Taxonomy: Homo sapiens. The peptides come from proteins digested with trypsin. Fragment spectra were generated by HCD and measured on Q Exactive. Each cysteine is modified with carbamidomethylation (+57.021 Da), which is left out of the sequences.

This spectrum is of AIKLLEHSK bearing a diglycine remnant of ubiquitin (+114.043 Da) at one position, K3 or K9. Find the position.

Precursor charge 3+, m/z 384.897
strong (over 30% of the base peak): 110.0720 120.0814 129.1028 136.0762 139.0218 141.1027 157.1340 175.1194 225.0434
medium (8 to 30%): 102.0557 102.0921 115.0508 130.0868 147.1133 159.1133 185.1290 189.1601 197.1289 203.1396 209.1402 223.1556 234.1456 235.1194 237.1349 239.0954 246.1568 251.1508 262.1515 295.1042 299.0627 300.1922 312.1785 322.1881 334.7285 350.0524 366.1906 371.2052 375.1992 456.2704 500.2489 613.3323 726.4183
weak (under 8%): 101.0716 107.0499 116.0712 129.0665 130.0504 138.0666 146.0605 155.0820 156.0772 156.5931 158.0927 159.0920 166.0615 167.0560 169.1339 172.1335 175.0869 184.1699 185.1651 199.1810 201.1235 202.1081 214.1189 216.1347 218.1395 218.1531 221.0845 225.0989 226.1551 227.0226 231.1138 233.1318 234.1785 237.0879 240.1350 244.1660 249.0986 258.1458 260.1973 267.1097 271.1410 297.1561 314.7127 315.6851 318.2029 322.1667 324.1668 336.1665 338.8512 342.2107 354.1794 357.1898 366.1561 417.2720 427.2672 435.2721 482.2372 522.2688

y(1)+ at 147.1133, y(3)+ at 371.2052 and y(5)+ at 613.3323 can be explained by K3 but not by K9. AIK(+114.04)LLEHSK, modified at K3.

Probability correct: 99%
Peak annotations:
102.0557,immonium E
110.0720,immonium H
129.1028,y(1)-H2O+
130.0868,y(1)-NH3+
147.1133,y(1)+
157.1340,a(2)+
185.1290,b(2)+
216.1347,y(2)-H2O+
234.1456,y(2)+
354.1794,y(3)-NH3+
371.2052,y(3)+
427.2672,b(3)+
482.2372,y(4)-H2O+
500.2489,y(4)+
613.3323,y(5)+
726.4183,y(6)+